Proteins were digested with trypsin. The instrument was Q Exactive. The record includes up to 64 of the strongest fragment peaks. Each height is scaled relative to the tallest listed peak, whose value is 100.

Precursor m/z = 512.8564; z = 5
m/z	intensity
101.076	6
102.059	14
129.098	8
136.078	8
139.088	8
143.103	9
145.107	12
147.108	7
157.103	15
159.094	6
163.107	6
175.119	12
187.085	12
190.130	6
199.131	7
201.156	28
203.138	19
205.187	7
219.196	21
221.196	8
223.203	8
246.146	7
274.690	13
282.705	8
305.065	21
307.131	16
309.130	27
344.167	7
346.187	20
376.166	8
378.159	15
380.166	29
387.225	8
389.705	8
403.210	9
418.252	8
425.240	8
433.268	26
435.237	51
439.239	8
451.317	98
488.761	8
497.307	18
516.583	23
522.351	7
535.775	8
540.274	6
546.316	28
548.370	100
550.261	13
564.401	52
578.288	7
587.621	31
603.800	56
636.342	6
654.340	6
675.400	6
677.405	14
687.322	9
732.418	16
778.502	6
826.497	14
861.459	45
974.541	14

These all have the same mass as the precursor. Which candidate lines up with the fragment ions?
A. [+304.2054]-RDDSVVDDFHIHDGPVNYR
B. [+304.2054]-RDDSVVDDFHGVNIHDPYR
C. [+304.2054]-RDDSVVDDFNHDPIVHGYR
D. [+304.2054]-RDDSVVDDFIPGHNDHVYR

The answer is B, [+304.2054]-RDDSVVDDFHGVNIHDPYR. b and y ions with a match: 7 for A, 13 for B, 6 for C and 6 for D.

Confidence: confident
Labelled peaks: 175.12 y1 | 435.24 y3 | 550.26 y4 | 687.32 y5 | 344.17 y5 2+ | 535.78 y9 2+ | 403.21 y10 3+ | 346.19 b3 2+ | 389.71 b4 2+ | 439.24 b5 2+ | 603.80 b8 2+ | 516.58 b11 3+ | 587.62 b13 3+ | 136.08 imm Y